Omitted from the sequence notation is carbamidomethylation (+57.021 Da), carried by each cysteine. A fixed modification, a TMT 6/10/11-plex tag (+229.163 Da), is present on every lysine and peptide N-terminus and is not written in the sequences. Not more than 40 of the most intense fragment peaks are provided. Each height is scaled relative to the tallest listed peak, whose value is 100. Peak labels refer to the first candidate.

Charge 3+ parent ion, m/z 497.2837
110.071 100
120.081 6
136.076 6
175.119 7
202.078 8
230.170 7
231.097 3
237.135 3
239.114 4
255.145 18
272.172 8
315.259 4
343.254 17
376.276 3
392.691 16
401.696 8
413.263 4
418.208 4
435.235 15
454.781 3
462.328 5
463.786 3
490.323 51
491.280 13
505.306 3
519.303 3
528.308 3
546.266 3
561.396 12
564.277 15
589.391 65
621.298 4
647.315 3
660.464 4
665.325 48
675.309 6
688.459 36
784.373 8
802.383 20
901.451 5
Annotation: 175.119 [y1 +R], 272.172 [y2 +P], 435.235 [y3 +Y], 564.277 [y4 +E], 665.325 [y5 +T], 802.383 [y6 +H], 401.696 [y6(2+)], 901.451 [y7 +V], 343.254 [b1 +L], 490.323 [b2 +F], 589.391 [b3 +V], 688.459 [b4 +V], 413.263 [b5(2+) +H], 463.786 [b6(2+) +T], 528.308 [b7(2+) +E], 255.145 [y2-NH3], 418.208 [y3-NH3], 546.266 [y4-H2O], 647.315 [y5-H2O], 784.373 [y6-H2O], 392.691 [y6-H2O(2+)], 454.781 [b6-H2O(2+)], 519.303 [b7-H2O(2+)], 315.259 [a1], 462.328 [a2], 561.396 [a3], 660.464 [a4], 491.280 [precursor-H2O(3+)], 231.097 [int. TE], 237.135 [int. VH], 239.114 [int. HT], 110.071 [immonium H], 120.081 [immonium F], 136.076 [immonium Y], 230.170 [intact tag]
Best match: LFVVHTEYPR (confident)
Modified residues: only the fixed ones
Elemental formula: C68[13C]4H109N16[15N]O17
Intensity explained: 96%
From protein: Uncharacterized protein (AOB46_01325, A0A0N0IXZ2)
Location: 18-27
Observed mass: 1488.829 Da

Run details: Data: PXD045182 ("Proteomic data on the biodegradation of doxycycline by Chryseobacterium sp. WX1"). Organism(s): Chryseobacterium sp. P567. Sample conditions: strain: WX1; material: cells; time: 24 h; medium: doxycycline degradation medium. Proteins were subjected to digestion with trypsin. Fragment spectra were generated by HCD and measured on Orbitrap Exploris 480.